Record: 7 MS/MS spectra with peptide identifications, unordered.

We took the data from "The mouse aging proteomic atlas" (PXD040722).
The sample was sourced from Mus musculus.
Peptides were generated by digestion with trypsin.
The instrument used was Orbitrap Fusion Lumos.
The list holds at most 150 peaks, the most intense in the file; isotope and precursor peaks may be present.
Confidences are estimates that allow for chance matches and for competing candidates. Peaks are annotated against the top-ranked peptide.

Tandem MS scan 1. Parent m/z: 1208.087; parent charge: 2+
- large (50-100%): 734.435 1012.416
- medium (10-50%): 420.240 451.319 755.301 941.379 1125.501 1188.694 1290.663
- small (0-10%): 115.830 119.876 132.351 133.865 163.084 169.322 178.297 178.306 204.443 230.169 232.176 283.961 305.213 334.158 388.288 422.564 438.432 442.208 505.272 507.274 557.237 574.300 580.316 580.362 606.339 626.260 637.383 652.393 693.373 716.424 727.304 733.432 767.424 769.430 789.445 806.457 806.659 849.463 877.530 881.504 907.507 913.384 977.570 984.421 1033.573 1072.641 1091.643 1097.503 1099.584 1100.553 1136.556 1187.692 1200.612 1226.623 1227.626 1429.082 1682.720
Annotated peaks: 451.32 [y1 +K[+304.2071]]; 580.36 [y2 +E]; 637.38 [y3 +G]; 734.44 [y4 +P]; 849.46 [y5 +D]; 1290.66 [y10]; 420.24 [b1 +[+304.2071]-D]; 626.26 [b3 +C[+45.9877]G]; 755.30 [b4 +E]; 941.38 [b5 +W]; 1012.42 [b6 +A]; 1125.50 [b7 +I]; 716.42 [y4-H2O]; 693.37 [y11-H2O^2+]; 727.30 [a4]; 913.38 [a5]; 984.42 [a6]; 1097.50 [a7]; 442.21 [int PGGMV]; 557.24 [int PGGMVD]; 305.21 [intact tag]
Plausible peptides: {"[+304.2071]-DC[+45.9877]GEWAIPGGMVDPGEK[+304.2071]": "strong, 90%"}

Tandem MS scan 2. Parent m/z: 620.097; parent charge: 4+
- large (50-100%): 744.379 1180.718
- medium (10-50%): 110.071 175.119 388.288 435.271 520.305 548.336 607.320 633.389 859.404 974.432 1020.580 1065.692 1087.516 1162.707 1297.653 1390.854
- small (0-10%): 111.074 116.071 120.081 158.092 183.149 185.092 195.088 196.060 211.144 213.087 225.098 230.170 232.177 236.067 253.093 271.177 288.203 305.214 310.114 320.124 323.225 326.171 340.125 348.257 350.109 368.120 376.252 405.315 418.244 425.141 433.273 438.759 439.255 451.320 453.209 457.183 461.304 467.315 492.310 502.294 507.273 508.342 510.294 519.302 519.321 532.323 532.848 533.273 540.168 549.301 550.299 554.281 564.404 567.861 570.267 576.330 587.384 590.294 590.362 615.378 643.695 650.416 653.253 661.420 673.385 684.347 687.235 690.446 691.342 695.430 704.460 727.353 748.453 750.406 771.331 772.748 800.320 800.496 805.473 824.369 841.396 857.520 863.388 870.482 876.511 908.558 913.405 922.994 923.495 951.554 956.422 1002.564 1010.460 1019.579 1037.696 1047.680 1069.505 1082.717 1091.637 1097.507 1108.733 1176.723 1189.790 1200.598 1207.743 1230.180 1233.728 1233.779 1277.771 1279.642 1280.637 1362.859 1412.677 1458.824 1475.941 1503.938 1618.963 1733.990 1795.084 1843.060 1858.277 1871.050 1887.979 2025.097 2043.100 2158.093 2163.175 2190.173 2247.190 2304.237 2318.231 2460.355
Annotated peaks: 175.12 [y1 +R]; 288.20 [y2 +I]; 435.27 [y3 +F]; 550.30 [y4 +D]; 607.32 [y5 +G]; 744.38 [y6 +H]; 859.40 [y7 +D]; 974.43 [y8 +D]; 1087.52 [y9 +L]; 1200.60 [y10 +L]; 1297.65 [y11 +P]; 1412.68 [y12 +D]; 922.99 [y13^2+ +K(tmtpro)]; 376.25 [b1 +(tmtpro)-A]; 433.27 [b2 +G]; 520.31 [b3 +S]; 633.39 [b4 +L]; 1065.69 [b5 +K(tmtpro)]; 1180.72 [b6 +D]; 1277.77 [b7 +P]; 1390.85 [b8 +L]; 1503.94 [b9 +L]; 1618.96 [b10 +D]; 1733.99 [b11 +D]; 1871.05 [b12 +H]; 2043.10 [b14 +GD]; 2190.17 [b15 +F]; 158.09 [y1-NH3]; 271.18 [y2-NH3]; 418.24 [y3-NH3]; 533.27 [y4-NH3]; 590.29 [y5-NH3]; 727.35 [y6-NH3]; 841.40 [y7-H2O]; 956.42 [y8-H2O]; 1069.51 [y9-H2O]; 1279.64 [y11-H2O]; 502.29 [b3-H2O]; 615.38 [b4-H2O]; 1047.68 [b5-H2O]; 1162.71 [b6-H2O]; 2025.10 [b14-H2O]; 348.26 [a1]; 492.31 [a3]; 1037.70 [a5]; 1362.86 [a8]; 1475.94 [a9]; 1843.06 [a12]; 183.15 [int PL-CO]; 185.09 [int DP-CO]; 195.09 [int HG]; 211.14 [int PL]; 213.09 [int DP]; 225.10 [int DH-CO]; 253.09 [int DH]; 310.11 [int DHG]; 320.12 [int GDF]; 326.17 [int DPL]; 368.12 [int DDH]; 425.14 [int DDHG]; 439.26 [int DPLL]; 457.18 [int HGDF]; 548.34 [int K(tmtpro)D]; 554.28 [int PLLDD]; 661.42 [int LK(tmtpro)D]; 690.45 [int GSLK(tmtpro)]; 691.34 [int PLLDDH]; 748.45 [int SLK(tmtpro)D]; 110.07 [imm H]; 120.08 [imm F]; 305.21 [intact tag]; 111.07 [imm H isotope]; 923.50 [y13^2+ isotope]; 1280.64 [y11-H2O isotope]
Plausible peptides: {"(tmtpro)-AGSLK(tmtpro)DPLLDDHGDFIR": "very strong, 99%"}
PTMs: a TMTpro tag on the N-terminus and a TMTpro tag on K5

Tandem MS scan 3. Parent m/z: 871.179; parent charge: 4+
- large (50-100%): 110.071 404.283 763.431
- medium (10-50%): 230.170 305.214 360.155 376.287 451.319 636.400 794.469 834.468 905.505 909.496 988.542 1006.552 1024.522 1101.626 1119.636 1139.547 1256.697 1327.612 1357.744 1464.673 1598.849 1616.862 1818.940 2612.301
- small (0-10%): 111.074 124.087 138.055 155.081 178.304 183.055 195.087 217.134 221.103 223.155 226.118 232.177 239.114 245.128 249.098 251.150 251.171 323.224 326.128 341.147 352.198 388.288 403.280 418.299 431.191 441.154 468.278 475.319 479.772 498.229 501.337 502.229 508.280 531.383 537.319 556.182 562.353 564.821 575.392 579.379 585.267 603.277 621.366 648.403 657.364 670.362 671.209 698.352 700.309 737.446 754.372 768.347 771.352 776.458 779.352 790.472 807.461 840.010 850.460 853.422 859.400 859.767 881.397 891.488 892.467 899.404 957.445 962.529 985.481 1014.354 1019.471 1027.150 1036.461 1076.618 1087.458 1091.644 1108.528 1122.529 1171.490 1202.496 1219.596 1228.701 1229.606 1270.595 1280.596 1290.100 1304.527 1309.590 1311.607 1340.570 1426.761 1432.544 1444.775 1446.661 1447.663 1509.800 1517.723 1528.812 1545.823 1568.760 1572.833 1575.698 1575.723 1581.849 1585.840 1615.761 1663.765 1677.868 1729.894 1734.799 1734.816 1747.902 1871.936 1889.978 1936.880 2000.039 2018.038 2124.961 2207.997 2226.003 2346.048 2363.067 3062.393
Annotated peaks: 451.32 [y1 +K(tmtpro)]; 579.38 [y2 +Q]; 636.40 [y3 +G]; 737.45 [y4 +T]; 794.47 [y5 +G]; 909.50 [y6 +D]; 1024.52 [y7 +D]; 1139.55 [y8 +D]; 1270.60 [y9 +M]; 1327.61 [y10 +G]; 1464.67 [y11 +H]; 1663.77 [y13 +AQ]; 1734.80 [y14 +A]; 1936.88 [y16 +AM]; 1019.47 [y17^2+ +T]; 2124.96 [y18 +S]; 2226.00 [y19 +T]; 2363.07 [y20 +H]; 404.28 [b1 +(tmtpro)-V]; 501.34 [b2 +P]; 648.40 [b3 +F]; 763.43 [b4 +D]; 834.47 [b5 +A]; 905.51 [b6 +A]; 1006.55 [b7 +T]; 1119.64 [b8 +L]; 1256.70 [b9 +H]; 1357.74 [b10 +T]; 1444.78 [b11 +S]; 1545.82 [b12 +T]; 1616.86 [b13 +A]; 1747.90 [b14 +M]; 1818.94 [b15 +A]; 1889.98 [b16 +A]; 2018.04 [b17 +Q]; 562.35 [y2-NH3]; 776.46 [y5-H2O]; 891.49 [y6-H2O]; 892.47 [y6-NH3]; 1122.53 [y8-NH3]; 1309.59 [y10-H2O]; 1446.66 [y11-H2O]; 1575.70 [y12-NH3]; 859.40 [y14-NH3^2+]; 2208.00 [y19-H2O]; 2346.05 [y20-NH3]; 1280.60 [y22-NH3^2+]; 988.54 [b7-H2O]; 1101.63 [b8-H2O]; 1426.76 [b11-H2O]; 1598.85 [b13-H2O]; 1729.89 [b14-H2O]; 2000.04 [b17-H2O]; 376.29 [a1]; 1091.64 [a8]; 1228.70 [a9]; 195.09 [int HG]; 217.13 [int PF-CO]; 221.10 [int HT-H2O]; 223.16 [int LH-CO]; 239.11 [int HT]; 245.13 [int PF]; 251.15 [int LH]; 326.13 [int HGM]; 352.20 [int TLH]; 360.16 [int PFD]; 431.19 [int PFDA]; 441.15 [int HGMD]; 502.23 [int PFDAA]; 603.28 [int PFDAAT]; 110.07 [imm H]; 305.21 [intact tag]; 111.07 [imm H isotope]; 1447.66 [y11-H2O isotope]
Plausible peptides: {"(tmtpro)-VPFDAATLHTSTAMAAQHGMDDDGTGQK(tmtpro)": "very strong, 99%"}
PTMs: a TMTpro tag on the N-terminus and a TMTpro tag on K28

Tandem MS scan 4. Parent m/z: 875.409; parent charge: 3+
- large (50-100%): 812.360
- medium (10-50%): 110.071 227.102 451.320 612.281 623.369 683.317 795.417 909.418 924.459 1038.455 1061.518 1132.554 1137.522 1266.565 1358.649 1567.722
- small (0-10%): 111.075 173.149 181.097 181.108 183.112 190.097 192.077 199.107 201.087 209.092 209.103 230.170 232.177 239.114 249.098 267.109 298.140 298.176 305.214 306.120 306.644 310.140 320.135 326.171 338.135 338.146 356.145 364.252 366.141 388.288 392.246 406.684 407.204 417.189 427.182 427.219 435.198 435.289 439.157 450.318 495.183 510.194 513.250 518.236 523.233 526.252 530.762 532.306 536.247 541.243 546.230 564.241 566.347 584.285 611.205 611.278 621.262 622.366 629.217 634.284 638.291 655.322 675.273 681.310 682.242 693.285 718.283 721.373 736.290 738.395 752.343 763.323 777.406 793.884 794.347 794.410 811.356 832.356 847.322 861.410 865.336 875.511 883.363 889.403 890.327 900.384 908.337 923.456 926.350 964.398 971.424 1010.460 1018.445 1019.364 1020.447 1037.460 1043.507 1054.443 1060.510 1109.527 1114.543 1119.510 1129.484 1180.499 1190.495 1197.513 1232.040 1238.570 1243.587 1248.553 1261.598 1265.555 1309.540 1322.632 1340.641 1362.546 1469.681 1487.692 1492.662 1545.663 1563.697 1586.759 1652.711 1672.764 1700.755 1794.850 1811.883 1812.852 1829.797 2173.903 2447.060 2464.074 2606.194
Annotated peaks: 451.32 [y1 +K[+304.2071]]; 566.35 [y2 +D]; 623.37 [y3 +G]; 738.40 [y4 +D]; 795.42 [y5 +G]; 924.46 [y6 +E]; 1061.52 [y7 +H]; 1132.55 [y8 +A]; 1261.60 [y9 +E]; 1358.65 [y10 +P]; 1487.69 [y11 +E]; 1586.76 [y12 +V]; 793.88 [y12^2+]; 1812.85 [y14 +PE]; 392.25 [b1 +[+304.2071]-S]; 541.24 [b2 +C[+45.9877]]; 612.28 [b3 +A]; 683.32 [b4 +A]; 812.36 [b5 +E]; 909.42 [b6 +P]; 1038.46 [b7 +E]; 1137.52 [b8 +V]; 1266.57 [b9 +E]; 1492.66 [b11 +PE]; 1563.70 [b12 +A]; 1700.76 [b13 +H]; 1829.80 [b14 +E]; 2173.90 [b18]; 721.37 [y4-NH3]; 777.41 [y5-H2O]; 1043.51 [y7-H2O]; 1114.54 [y8-H2O]; 1243.59 [y9-H2O]; 1340.64 [y10-H2O]; 1469.68 [y11-H2O]; 1794.85 [y14-H2O]; 523.23 [b2-H2O]; 794.35 [b5-H2O]; 1020.45 [b7-H2O]; 1119.51 [b8-H2O]; 1248.55 [b9-H2O]; 364.25 [a1]; 513.25 [a2]; 584.29 [a3]; 655.32 [a4]; 1010.46 [a7]; 1109.53 [a8]; 1238.57 [a9]; 1672.76 [a13]; 181.11 [int AH-CO]; 199.11 [int EP-CO]; 201.09 [int AE]; 209.09 [int EP-H2O]; 209.10 [int AH]; 227.10 [int EP]; 239.11 [int HE-CO]; 249.10 [int HE-H2O]; 267.11 [int HE]; 298.14 [int AEP]; 320.14 [int EAH-H2O]; 326.17 [int PEV]; 338.14 [int EPE-H2O]; 338.15 [int EAH]; 356.15 [int EPE]; 427.18 [int AEPE]; 435.20 [int PEAH]; 439.16 [int HEGD]; 564.24 [int PEAHE]; 621.26 [int PEAHEG]; 681.31 [int PEVEPE]; 110.07 [imm H]; 305.21 [intact tag]; 111.08 [imm H isotope]
Plausible peptides: {"[+304.2071]-SC[+45.9877]AAEPEVEPEAHEGDGDK[+304.2071]": "strong, 90%"}

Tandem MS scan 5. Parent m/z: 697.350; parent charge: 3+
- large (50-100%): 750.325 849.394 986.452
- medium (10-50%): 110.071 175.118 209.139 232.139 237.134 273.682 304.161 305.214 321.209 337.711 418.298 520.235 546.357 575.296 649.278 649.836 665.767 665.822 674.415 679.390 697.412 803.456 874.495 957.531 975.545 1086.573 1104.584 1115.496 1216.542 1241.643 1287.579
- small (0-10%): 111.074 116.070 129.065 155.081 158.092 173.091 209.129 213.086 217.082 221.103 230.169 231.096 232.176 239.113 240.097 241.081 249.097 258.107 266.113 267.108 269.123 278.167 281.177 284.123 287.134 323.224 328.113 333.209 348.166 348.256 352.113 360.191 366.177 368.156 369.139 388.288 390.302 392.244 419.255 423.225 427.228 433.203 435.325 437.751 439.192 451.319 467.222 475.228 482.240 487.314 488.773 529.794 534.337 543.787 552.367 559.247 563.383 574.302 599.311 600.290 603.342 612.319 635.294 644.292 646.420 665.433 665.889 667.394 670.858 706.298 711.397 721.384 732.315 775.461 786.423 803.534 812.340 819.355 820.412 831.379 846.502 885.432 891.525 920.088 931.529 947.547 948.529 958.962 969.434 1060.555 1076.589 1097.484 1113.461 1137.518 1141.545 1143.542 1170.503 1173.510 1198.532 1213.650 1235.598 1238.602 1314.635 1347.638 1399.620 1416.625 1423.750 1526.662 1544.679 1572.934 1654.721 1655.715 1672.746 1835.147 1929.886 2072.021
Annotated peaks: 175.12 [y1 +R]; 304.16 [y2 +E]; 433.20 [y3 +E]; 520.24 [y4 +S]; 649.28 [y5 +E]; 750.33 [y6 +T]; 849.39 [y7 +V]; 986.45 [y8 +H]; 1115.50 [y9 +E]; 1216.54 [y10 +T]; 1287.58 [y11 +A]; 644.29 [y11^2+]; 1416.63 [y12 +E]; 1544.68 [y13 +Q]; 1672.75 [y14 +Q]; 418.30 [b1 +(tmtpro)-L]; 546.36 [b2 +Q]; 674.42 [b3 +Q]; 803.46 [b4 +E]; 874.50 [b5 +A]; 975.55 [b6 +T]; 1104.58 [b7 +E]; 1241.64 [b8 +H]; 670.86 [b9^2+ +V]; 721.38 [b10^2+ +T]; 158.09 [y1-NH3]; 287.13 [y2-NH3]; 732.32 [y6-H2O]; 831.38 [y7-H2O]; 969.43 [y8-NH3]; 1097.48 [y9-H2O]; 1198.53 [y10-H2O]; 635.29 [y11-H2O^2+]; 1526.66 [y13-H2O]; 1654.72 [y14-H2O]; 786.42 [b4-NH3]; 957.53 [b6-H2O]; 1086.57 [b7-H2O]; 612.32 [b8-H2O^2+]; 1423.75 [b10-H2O]; 820.41 [b12-H2O^2+]; 885.43 [b13-NH3^2+]; 390.30 [a1]; 646.42 [a3]; 775.46 [a4]; 846.50 [a5]; 947.55 [a6]; 1076.59 [a7]; 1213.65 [a8]; 155.08 [int AT-H2O]; 173.09 [int AT]; 209.14 [int HV-CO]; 213.09 [int TE-H2O]; 217.08 [int ES]; 231.10 [int TE]; 237.13 [int HV]; 239.11 [int EH-CO]; 240.10 [int QE-H2O]; 249.10 [int EH-H2O]; 258.11 [int QE]; 267.11 [int EH]; 348.17 [int EHV-H2O]; 366.18 [int EHV]; 368.16 [int TEH]; 439.19 [int ATEH]; 467.22 [int TEHV]; 110.07 [imm H]; 305.21 [intact tag]; 111.07 [imm H isotope]; 1655.72 [y14-H2O isotope]
Plausible peptides: {"(tmtpro)-LQQEATEHVTESEER": "very strong, 99%"}
PTMs: a TMTpro tag on the N-terminus

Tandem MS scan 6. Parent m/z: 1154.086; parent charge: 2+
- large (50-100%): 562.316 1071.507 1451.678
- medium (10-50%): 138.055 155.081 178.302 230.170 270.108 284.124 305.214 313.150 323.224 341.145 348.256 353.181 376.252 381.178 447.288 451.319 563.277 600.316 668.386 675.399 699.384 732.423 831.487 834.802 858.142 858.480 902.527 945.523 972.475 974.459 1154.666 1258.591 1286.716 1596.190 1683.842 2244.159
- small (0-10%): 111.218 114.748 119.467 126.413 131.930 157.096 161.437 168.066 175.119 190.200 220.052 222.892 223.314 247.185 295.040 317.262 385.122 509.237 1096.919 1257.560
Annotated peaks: 451.32 [y1 +K[+304.2071]]; 600.32 [y2 +C[+45.9877]]; 699.38 [y3 +V]; 972.48 [y6 +GTD]; 376.25 [b1 +[+304.2071]-A]; 447.29 [b2 +A]; 562.32 [b3 +D]; 675.40 [b4 +I]; 732.42 [b5 +G]; 831.49 [b6 +V]; 902.53 [b7 +A]; 348.26 [a1]; 305.21 [intact tag]
Plausible peptides: {"[+304.2071]-AADIGVAM[+15.9949]GQTGTDVC[+45.9877]K[+304.2071]": "strong, 90%"}

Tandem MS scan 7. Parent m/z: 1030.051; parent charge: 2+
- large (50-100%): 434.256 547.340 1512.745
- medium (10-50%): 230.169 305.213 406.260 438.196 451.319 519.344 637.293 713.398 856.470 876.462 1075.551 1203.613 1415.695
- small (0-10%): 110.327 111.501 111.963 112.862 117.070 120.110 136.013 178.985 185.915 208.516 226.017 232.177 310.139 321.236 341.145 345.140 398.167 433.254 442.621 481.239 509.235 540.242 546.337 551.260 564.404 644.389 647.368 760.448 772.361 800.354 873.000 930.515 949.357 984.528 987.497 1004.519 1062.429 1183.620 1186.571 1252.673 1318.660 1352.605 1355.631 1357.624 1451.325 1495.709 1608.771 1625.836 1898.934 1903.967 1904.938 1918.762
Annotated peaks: 451.32 [y1 +K[+304.2071]]; 564.40 [y2 +I]; 713.40 [y3 +C[+45.9877]]; 876.46 [y4 +Y]; 1004.52 [y5 +Q]; 1075.55 [y6 +A]; 1203.61 [y7 +Q]; 1415.70 [y9 +PD]; 1512.75 [y10 +P]; 1625.84 [y11 +L]; 434.26 [b1 +[+304.2071]-E]; 547.34 [b2 +L]; 644.39 [b3 +P]; 856.47 [b5 +PD]; 984.53 [b6 +Q]; 1183.62 [b8 +AQ]; 1608.77 [b11 +YC[+45.9877]I]; 987.50 [y5-NH3]; 406.26 [a1]; 519.34 [a2]; 310.14 [int PPD]; 341.15 [int PDQ]; 438.20 [int PPDQ]; 509.24 [int PPDQA]; 540.24 [int PDQAQ]; 637.29 [int PPDQAQ]; 305.21 [intact tag]
Plausible peptides: {"[+304.2071]-ELPPDQAQYC[+45.9877]IK[+304.2071]": "strong, 90%"}